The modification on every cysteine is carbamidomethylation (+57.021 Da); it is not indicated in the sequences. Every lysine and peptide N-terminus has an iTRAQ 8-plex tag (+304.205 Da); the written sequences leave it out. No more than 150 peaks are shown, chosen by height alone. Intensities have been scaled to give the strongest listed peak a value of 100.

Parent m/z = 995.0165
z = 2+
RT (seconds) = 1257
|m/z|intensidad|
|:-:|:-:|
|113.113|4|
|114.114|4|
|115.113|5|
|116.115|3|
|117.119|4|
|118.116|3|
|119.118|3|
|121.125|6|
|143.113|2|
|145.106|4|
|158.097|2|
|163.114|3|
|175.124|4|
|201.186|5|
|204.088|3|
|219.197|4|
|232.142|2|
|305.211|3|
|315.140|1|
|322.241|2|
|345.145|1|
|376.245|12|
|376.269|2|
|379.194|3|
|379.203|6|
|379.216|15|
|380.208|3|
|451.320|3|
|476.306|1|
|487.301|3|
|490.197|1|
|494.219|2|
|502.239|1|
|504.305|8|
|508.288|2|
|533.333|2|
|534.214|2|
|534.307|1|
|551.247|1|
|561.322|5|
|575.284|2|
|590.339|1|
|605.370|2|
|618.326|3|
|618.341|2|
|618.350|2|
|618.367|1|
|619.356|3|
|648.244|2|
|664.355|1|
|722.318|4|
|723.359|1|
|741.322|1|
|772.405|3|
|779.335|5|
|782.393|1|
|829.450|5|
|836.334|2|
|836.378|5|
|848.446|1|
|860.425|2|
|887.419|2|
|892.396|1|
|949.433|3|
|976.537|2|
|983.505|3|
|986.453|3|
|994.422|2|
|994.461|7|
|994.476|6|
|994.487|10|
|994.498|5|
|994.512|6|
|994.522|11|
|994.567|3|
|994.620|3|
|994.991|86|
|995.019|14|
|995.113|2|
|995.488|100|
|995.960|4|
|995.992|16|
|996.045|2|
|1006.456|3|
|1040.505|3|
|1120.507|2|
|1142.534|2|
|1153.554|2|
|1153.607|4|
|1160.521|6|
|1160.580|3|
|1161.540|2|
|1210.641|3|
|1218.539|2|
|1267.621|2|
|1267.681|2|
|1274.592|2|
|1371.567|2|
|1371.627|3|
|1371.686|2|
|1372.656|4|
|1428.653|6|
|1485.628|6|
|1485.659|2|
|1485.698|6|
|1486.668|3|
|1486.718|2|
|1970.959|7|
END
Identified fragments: 113.113 reporter ion, 114.114 reporter ion, 115.113 reporter ion, 116.115 reporter ion, 117.119 reporter ion, 118.116 reporter ion, 119.118 reporter ion, 232.142 y2, 305.211 intact tag, 376.245 b1, 379.203 y3, 476.306 a2, 504.305 b2, 533.333 a3, 561.322 b3, 618.350 b4, 722.318 y6, 772.405 b6, 779.335 y7, 829.450 b7, 836.378 y8, 949.433 y9, 983.505 b9, 994.991 prec²⁺, 995.488 prec²⁺+i, 995.992 prec²⁺+2i, 1006.456 y10, 1142.534 y12-H2O, 1153.607 b11, 1160.521 y12, 1210.641 b12, 1267.681 b13, 1274.592 y14, 1371.627 y15, 1428.653 y16, 1485.698 y17
Interpretation: AQGGPGGPGGLGGPMDFGR (99%)
Modified residues: only the fixed ones | Mass error: +17.3 ppm | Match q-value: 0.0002 | Precursor neutral mass: 1988.018 Da | Order not shown by the fragments: P8-G9, P14-D16, G18-R19

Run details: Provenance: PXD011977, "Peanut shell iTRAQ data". In terms of species, the sample is from Arachis hypogaea. Experimental condition: run type: fraction series; material: shell; extract: high-pH reversed-phase peptide fraction; itraq channels: mixed treatment conditions. The digest was prepared with trypsin. These spectra were measured on TripleTOF 5600.